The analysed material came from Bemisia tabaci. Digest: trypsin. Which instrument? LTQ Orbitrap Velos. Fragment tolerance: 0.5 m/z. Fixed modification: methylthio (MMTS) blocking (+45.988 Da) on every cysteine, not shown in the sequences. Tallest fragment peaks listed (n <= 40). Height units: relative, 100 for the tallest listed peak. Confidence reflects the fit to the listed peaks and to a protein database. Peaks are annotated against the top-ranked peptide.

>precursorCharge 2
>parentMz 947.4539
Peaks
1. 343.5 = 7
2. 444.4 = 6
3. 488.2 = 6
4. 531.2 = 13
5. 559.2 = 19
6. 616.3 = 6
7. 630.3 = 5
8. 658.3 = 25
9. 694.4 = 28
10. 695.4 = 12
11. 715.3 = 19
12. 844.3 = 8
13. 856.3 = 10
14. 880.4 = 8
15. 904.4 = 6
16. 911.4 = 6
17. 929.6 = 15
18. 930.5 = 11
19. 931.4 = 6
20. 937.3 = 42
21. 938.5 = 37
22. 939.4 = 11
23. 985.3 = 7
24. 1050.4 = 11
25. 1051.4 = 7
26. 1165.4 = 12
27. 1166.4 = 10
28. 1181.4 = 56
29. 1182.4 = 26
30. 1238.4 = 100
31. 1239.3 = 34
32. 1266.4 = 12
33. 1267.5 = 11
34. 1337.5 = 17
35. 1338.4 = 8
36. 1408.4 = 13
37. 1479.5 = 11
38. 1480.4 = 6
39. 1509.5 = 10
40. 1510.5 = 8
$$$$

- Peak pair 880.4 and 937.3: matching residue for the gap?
  The difference is 56.9, which corresponds to glycine (G), residue mass 57.0.

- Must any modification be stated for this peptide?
  No, nothing to report.

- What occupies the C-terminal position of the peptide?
  The residue is arginine (R).

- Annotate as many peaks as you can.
  y4 (444.4) | y5 (531.2) | y6 (694.4) | y7 (880.4) | y8 (937.3) | y9 (1050.4) | y10 (1165.4) | y11 (1266.4) | y13 (1509.5) | y16 2+ (904.4) | b8 (844.3) | y6 13C (695.4) | y9 13C (1051.4) | y10 13C (1166.4) | y11 13C (1267.5) | y13 13C (1510.5)

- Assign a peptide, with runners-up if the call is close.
  - SPSLNETDIGWYSTPAR (firm, 99%)

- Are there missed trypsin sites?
  The peptide contains none.